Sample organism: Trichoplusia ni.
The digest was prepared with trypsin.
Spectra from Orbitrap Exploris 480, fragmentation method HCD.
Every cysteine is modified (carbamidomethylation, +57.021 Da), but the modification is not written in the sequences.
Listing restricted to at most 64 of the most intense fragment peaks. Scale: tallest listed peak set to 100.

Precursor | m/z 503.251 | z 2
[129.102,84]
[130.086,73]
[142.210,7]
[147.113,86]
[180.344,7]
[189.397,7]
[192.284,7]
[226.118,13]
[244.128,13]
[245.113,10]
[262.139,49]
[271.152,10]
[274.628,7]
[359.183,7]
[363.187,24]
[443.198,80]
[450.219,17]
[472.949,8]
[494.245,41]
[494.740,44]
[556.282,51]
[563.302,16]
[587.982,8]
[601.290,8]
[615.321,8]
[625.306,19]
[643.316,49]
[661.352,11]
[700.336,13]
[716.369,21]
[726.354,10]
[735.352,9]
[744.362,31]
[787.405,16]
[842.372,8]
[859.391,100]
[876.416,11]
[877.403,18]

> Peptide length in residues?
9 residues.

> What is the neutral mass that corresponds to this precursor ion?
1004.487 Da, obtained as 2 × (m/z − 1.00728).

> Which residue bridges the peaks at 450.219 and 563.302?
With a residue mass of 113.084, leucine or isoleucine (L/I) matches the gap of 113.083.

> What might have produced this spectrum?
NRGDISTDK
Confidence: confident
Runners-up: none in contention

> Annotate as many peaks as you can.
m/z 129.102: y1-H2O
m/z 130.086: y1-NH3
m/z 147.113: y1
m/z 244.128: y2-H2O
m/z 245.113: y2-NH3
m/z 262.139: y2
m/z 271.152: b2
m/z 363.187: y3
m/z 443.198: b4
m/z 450.219: y4
m/z 494.245: prec-H2O++
m/z 494.740: prec-NH3++
m/z 556.282: b5
m/z 563.302: y5
m/z 615.321: a6
m/z 625.306: b6-H2O
m/z 643.316: b6
m/z 716.369: a7
m/z 726.354: b7-H2O
m/z 735.352: y7
m/z 744.362: b7
m/z 859.391: b8

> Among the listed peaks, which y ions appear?
y1, y2, y3, y4, y5 and y7.